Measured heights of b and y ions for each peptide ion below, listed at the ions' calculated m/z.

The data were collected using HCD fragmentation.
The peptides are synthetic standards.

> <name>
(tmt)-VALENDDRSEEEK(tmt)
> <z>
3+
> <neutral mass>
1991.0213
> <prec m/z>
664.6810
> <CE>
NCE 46
m/z          Rel. Int.    ion
--------------------------------------
400.276      100          b2
329.239      85           b1
376.276      51           y1
513.360      49           b3
642.402      32           b4
850.436      29           y5
634.361      23           y3
505.318      22           y2
503.772      17           y6^2+
763.404      13           y4
561.285      12           y7^2+
871.472      12           b6
832.402      11           y12^2+
986.499      11           b7
756.445      7            b5
END

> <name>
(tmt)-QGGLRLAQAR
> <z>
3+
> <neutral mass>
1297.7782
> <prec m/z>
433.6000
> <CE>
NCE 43
m/z          Rel. Int.    ion
--------------------------------------
175.119      100          y1
472.272      67           b3
445.252      50           y4
558.336      38           y5
371.232      26           b5^2+
415.250      25           b2
463.293      22           b7^2+
358.229      20           b1
527.322      18           b8^2+
585.356      18           b4
374.215      17           y3
246.156      12           y2
471.286      12           y9^2+
427.774      10           b6^2+
562.841      6            b9^2+
442.775      3            y8^2+
941.564      2            y9
END

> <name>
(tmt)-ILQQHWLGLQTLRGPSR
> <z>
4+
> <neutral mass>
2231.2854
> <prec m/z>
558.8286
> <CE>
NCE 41
m/z          Rel. Int.    ion
--------------------------------------
599.357      100          y11^2+
692.396      85           y12^2+
584.397      81           b3
712.456      71           b4
416.225      67           y4
456.338      67           b2
542.815      56           y10^2+
343.254      53           b1
175.119      29           y1
425.261      28           b5^2+
760.926      13           y13^2+
603.353      12           b8^2+
518.300      10           b6^2+
849.514      9            b5
359.204      6            y3
514.304      6            y9^2+
625.370      6            b14^3+
507.620      5            y13^3+
574.843      5            b7^2+
343.209      4            y6^2+
457.762      4            y8^2+
393.733      3            y7^2+
1084.622     3            y10
262.151      2            y2
286.667      2            y5^2+
572.326      2            y5
945.526      2            y16^2+
END

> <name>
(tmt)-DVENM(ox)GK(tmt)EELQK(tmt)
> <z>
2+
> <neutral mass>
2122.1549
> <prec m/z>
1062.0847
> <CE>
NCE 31
m/z          Rel. Int.    ion
--------------------------------------
889.990      100          y11^2+
376.276      57           y1
617.418      38           y3
345.197      37           b1
573.308      35           b3
504.334      30           y2
746.461      26           y4
775.934      26           y9^2+
1289.783     23           y7
687.351      20           b4
444.266      19           b2
874.451      19           b11^2+
875.504      18           y5
645.395      13           y7^2+
1506.751     12           b9
840.456      10           y10^2+
1377.708     10           b8
718.913      9            y8^2+
834.386      9            b5
1248.666     8            b7
1550.861     8            y9
1619.835     8            b10
1747.894     8            b11
753.879      6            b9^2+
810.421      6            b10^2+
1232.761     6            y6
1436.818     5            y8
1679.904     5            y10
616.884      3            y6^2+
891.408      3            b6
1778.972     3            y11
624.837      2            b7^2+
689.358      2            b8^2+
END

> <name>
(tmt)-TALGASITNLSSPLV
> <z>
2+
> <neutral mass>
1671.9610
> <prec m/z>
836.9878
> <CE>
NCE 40
m/z          Rel. Int.    ion
--------------------------------------
730.430      100          b6
643.398      68           b5
328.223      53           y3
515.339      41           b3
572.361      39           b4
402.255      36           b2
1058.604     33           b9
231.170      29           y2
843.514      28           b7
944.561      23           b8
331.218      19           b1
1171.688     11           b10
415.255      7            y4
729.414      5            y7
1258.720     3            b11
END

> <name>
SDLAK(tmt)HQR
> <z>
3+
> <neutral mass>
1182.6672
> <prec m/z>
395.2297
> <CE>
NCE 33
m/z          Rel. Int.    ion
--------------------------------------
434.769      100          y5^2+
491.311      72           y6^2+
399.251      48           y4^2+
548.825      32           y7^2+
440.236      31           y3
203.066      22           b2
175.119      19           y1
303.178      14           y2
220.622      13           y3^2+
316.150      10           b3
744.445      3            b5
END

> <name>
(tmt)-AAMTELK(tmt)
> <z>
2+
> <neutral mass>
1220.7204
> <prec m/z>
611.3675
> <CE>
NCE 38
m/z          Rel. Int.    ion
--------------------------------------
301.207      100          b1
372.244      95           b2
376.276      85           y1
733.375      77           b5
489.360      73           y2
503.285      59           b3
719.450      48           y4
921.528      43           y6
604.333      38           b4
618.402      31           y3
846.459      30           b6
850.491      30           y5
END

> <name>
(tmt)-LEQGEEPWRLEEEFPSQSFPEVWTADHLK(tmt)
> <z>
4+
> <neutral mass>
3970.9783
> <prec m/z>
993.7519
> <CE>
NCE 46
m/z          Rel. Int.    ion
--------------------------------------
376.276      100          y1
489.360      64           y2
927.957      50           b13^2+
626.419      47           y3
915.462      33           b6
472.297      32           b2
343.254      29           b1
987.497      23           y22^3+
786.419      20           b5
863.436      19           b12^2+
1001.491     17           b14^2+
600.355      15           b3
313.713      13           y3^2+
798.915      12           b11^2+
812.483      12           y5
677.851      11           b9^2+
913.530      11           y6
657.377      10           b4
741.446      10           y4
1099.610     5            y7
457.269      4            y6^2+
1059.547     4            y16^2+
371.226      3            y4^2+
1093.534     3            b16^2+
1157.563     3            b17^2+
1198.594     3            b8
406.745      2            y5^2+
550.309      2            y7^2+
734.393      2            b10^2+
1050.018     2            b15^2+
1201.079     2            b18^2+
END

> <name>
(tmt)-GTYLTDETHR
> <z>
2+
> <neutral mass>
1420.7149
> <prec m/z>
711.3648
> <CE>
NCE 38
m/z          Rel. Int.    ion
--------------------------------------
175.119      100          y1
542.268      83           y4
880.461      72           b6
413.226      35           y3
551.303      35           b3
664.387      33           b4
1009.504     30           b7
388.239      24           b2
312.178      17           y2
1110.552     17           b8
287.192      16           b1
758.343      14           y6
1247.611     14           b9
765.434      13           b5
1034.490     12           y8
1135.538     11           y9
871.427      9            y7
657.295      6            y5
END

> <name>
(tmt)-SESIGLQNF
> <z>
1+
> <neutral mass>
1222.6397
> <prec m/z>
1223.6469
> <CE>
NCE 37
m/z          Rel. Int.    ion
--------------------------------------
533.277      100          b3
703.382      94           b5
446.245      53           b2
646.361      37           b4
816.466      28           b6
317.202      17           b1
944.525      14           b7
1058.568     5            b8
166.086      1            y1
280.129      1            y2
END

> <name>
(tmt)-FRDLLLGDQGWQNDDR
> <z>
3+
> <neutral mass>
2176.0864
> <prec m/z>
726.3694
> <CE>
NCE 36
m/z          Rel. Int.    ion
--------------------------------------
580.337      100          b8^2+
290.146      66           y2
175.119      57           y1
324.687      48           b3^2+
944.481      30           b14^2+
1018.434     30           y8
672.877      27           b10^2+
890.375      27           y7
1001.995     20           b15^2+
1190.482     20           y10
522.824      18           b7^2+
644.367      18           b9^2+
437.771      14           b5^2+
647.274      14           y5
494.313      11           b6^2+
519.216      11           y4
648.367      11           b3
833.354      11           y6
1159.667     11           b8
765.917      9            b11^2+
829.946      9            b12^2+
381.229      7            b4^2+
874.535      7            b5
987.619      7            b6
1303.566     7            y11
1344.747     7            b10
1529.734     7            y13
267.173      5            b2^2+
761.451      5            b4
886.968      5            b13^2+
1044.640     5            b7
1133.461     5            y9
405.173      2            y3
1416.650     2            y12
END

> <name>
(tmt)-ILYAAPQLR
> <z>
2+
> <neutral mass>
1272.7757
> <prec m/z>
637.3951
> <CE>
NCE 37
m/z          Rel. Int.    ion
--------------------------------------
931.536      100          y8
761.476      97           b5
690.439      70           b4
343.254      68           b1
818.452      56           y7
175.119      47           y1
456.338      45           b2
619.402      42           b3
655.389      31           y6
513.314      23           y4
986.587      17           b7
584.352      16           y5
1099.671     8            b8
288.203      5            y2
416.262      2            y3
858.529      1            b6
END